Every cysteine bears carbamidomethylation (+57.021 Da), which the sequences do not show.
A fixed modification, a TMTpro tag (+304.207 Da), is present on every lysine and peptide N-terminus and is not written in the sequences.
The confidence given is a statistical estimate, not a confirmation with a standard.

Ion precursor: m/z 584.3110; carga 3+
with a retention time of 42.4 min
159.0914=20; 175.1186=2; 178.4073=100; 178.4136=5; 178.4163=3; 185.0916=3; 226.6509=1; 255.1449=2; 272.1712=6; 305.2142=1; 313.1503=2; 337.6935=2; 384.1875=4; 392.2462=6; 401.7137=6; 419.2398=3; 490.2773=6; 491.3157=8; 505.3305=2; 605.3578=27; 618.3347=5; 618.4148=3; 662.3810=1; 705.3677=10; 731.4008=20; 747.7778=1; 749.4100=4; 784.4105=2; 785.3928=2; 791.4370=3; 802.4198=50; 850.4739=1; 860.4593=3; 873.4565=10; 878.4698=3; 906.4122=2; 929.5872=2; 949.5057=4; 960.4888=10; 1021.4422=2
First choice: SVNWSAPSQAFPR (prob. 99%)
Calculated mass: 1749.9123 Da
Error: -0.6 ppm
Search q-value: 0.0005
From protein: Tubulin-specific chaperone D (TBCD, Q9BTW9)
Protein's organism: Homo sapiens
Precursor neutral mass: 1749.911 Da
Peptide ends: one end was not made by the enzyme
Order not fixed by the main ion series: none
Marked peaks:
159.09  imm(W)
175.12  y1
185.09  internal-PS
255.14  y2-NH3
272.17  y2
305.21  tag ion
313.15  internal-PSQ
384.19  internal-APSQ
392.25  b1
401.71  y7++
419.24  y3
490.28  y4
491.32  b2
605.36  b3
618.33  y5
705.37  y6
784.41  y7-H2O
785.39  y7-NH3
791.44  b4
802.42  y7
850.47  a5
860.46  b5-H2O
873.46  y8
878.47  b5
949.51  b6
960.49  y9

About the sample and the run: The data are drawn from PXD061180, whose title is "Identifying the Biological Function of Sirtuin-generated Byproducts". Sample origin: Homo sapiens. Recorded for this sample: strain: HCT116; material: cell lysate; extract: soluble fraction after 48-58 °C heat gradient; multiplexed treatments: water control, O-acetyl-ADP-ribose, ADP-ribose, nicotinamide, NAD, AMP (1 mM each). For digestion, trypsin was used. The mass spectrometer used was Orbitrap Fusion Lumos, with HCD as the fragmentation method.